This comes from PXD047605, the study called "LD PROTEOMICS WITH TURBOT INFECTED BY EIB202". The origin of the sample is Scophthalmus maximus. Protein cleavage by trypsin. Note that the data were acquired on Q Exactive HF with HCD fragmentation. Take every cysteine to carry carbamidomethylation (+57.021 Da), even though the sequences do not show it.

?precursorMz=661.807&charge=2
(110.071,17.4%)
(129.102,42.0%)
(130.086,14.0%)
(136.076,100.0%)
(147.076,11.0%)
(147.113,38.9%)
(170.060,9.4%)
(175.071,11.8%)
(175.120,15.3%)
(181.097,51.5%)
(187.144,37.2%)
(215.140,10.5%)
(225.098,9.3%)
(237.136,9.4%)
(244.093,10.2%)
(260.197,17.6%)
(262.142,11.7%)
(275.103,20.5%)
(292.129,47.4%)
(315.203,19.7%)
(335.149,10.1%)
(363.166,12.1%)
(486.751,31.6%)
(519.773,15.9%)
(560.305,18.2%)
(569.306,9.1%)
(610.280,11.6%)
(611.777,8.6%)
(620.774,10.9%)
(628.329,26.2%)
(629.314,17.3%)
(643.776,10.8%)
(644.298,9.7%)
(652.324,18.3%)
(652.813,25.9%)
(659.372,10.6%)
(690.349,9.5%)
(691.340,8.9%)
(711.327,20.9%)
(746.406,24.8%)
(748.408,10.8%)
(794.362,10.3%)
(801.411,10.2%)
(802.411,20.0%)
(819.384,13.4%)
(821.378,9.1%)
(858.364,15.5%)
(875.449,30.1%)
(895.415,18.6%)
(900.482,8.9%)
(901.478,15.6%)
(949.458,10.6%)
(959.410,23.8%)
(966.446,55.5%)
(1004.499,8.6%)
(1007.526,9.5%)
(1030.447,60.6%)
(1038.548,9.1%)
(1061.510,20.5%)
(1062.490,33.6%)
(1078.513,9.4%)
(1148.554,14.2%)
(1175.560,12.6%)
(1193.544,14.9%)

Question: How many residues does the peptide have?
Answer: 13 residues in total.

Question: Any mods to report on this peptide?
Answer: No.

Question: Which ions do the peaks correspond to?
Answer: 147.113 is y_1 | 262.142 is y_2 | 560.305 is y_5 | 659.372 is y_6 | 746.406 is y_7 | 875.449 is y_8 | 1004.499 is y_9 | 1061.510 is y_10 | 1148.554 is y_11 | 175.071 is b_2 | 129.102 is y_1-H2O | 130.086 is y_1-NH3 | 244.093 is b_3-H2O | 147.076 is a_2 | 652.813 is prec-H2O²⁺

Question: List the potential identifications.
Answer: SSSGEESVANLDK [0.99]

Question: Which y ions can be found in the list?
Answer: y1, y2, y5, y6, y7, y8, y9, y10 and y11.

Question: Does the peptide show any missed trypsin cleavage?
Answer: Count: 0.